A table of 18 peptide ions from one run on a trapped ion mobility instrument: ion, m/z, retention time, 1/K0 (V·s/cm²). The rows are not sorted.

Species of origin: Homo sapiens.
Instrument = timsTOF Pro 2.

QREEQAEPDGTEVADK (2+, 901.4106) RT 11.0 min; 1/K0 = 1.017
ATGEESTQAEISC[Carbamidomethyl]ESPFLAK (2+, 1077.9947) RT 49.0 min; 1/K0 = 1.143
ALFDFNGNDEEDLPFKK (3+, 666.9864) RT 63.5 min; 1/K0 = 0.864
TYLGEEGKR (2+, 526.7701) RT 7.1 min; 1/K0 = 0.842
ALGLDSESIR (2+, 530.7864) RT 36.3 min; 1/K0 = 0.844
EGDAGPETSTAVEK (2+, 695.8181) RT 13.0 min; 1/K0 = 0.913
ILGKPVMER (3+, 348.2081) RT 17.7 min; 1/K0 = 0.706
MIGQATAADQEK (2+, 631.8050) RT 14.1 min; 1/K0 = 0.896
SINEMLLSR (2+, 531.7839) RT 42.9 min; 1/K0 = 0.835
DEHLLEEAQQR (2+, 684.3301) RT 24.2 min; 1/K0 = 0.935
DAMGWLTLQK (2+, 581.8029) RT 61.7 min; 1/K0 = 0.856
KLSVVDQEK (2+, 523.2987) RT 9.3 min; 1/K0 = 0.832
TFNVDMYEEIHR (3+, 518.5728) RT 47.8 min; 1/K0 = 0.768
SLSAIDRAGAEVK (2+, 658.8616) RT 24.7 min; 1/K0 = 0.917
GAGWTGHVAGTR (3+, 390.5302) RT 13.0 min; 1/K0 = 0.720
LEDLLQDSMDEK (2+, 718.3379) RT 49.8 min; 1/K0 = 0.973
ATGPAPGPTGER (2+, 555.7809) RT 9.0 min; 1/K0 = 0.819
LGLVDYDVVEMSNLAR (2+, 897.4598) RT 75.4 min; 1/K0 = 1.066